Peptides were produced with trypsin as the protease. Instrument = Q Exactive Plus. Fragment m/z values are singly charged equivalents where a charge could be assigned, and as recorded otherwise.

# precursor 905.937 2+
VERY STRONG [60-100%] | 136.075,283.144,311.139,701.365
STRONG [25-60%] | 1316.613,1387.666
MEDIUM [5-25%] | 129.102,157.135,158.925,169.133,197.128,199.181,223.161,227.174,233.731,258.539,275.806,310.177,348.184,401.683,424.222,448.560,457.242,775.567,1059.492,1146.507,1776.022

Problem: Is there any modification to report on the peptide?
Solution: Negative.

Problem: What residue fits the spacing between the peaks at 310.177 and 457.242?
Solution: gap=147.065; residue=phenylalanine (F); residue mass=147.068

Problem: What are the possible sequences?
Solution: FYLAGLSENDPFFYK (0.99)

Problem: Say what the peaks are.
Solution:
  129.102 y1-H2O
  136.075 imm. Y
  283.144 a2
  310.177 y2
  311.139 b2
  424.222 b3
  457.242 y3
  701.365 y5
  1146.507 y9
  1316.613 y11
  1387.666 y12

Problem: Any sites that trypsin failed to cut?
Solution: Count: 0.

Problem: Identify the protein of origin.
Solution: Uncharacterized protein (NVIE_029330, A0A060HUW3), residues 101 to 115.

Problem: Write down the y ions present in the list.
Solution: y2, y3, y5, y9, y11 and y12.